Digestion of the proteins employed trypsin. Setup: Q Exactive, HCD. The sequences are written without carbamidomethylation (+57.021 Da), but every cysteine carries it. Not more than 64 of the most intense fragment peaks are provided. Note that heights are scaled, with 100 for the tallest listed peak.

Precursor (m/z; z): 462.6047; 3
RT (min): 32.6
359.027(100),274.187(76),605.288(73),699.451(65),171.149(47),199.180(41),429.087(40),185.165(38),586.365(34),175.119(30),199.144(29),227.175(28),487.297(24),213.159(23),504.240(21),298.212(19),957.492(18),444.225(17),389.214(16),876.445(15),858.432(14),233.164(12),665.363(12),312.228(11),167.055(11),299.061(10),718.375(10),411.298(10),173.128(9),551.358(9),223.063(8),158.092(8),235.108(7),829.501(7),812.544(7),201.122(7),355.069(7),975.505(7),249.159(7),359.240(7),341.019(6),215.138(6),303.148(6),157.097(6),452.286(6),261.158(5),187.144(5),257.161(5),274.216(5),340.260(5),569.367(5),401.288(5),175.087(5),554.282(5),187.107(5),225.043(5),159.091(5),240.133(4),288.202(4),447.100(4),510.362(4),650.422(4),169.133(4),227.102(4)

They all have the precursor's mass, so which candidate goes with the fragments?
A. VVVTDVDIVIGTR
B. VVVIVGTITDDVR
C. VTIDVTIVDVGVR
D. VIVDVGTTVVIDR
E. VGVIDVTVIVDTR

B, peptide VVVIVGTITDDVR. Matches among the b and y ions: 3 for A, 13 for B, 3 for C, 3 for D and 2 for E.

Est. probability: 99%
Annotated peaks: 158.092 = y(1)-NH3; 171.149 = a(2); 175.119 = y(1); 199.144 = b(2); 257.161 = y(2)-NH3; 274.187 = y(2); 298.212 = b(3); 303.148 = y(5)++; 312.228 = internal-VVI; 389.214 = y(3); 411.298 = b(4); 504.240 = y(4); 510.362 = b(5); 605.288 = y(5); 650.422 = b(7)-H2O; 718.375 = y(6); 858.432 = y(8)-H2O; 876.445 = y(8); 957.492 = y(9)-H2O; 975.505 = y(9)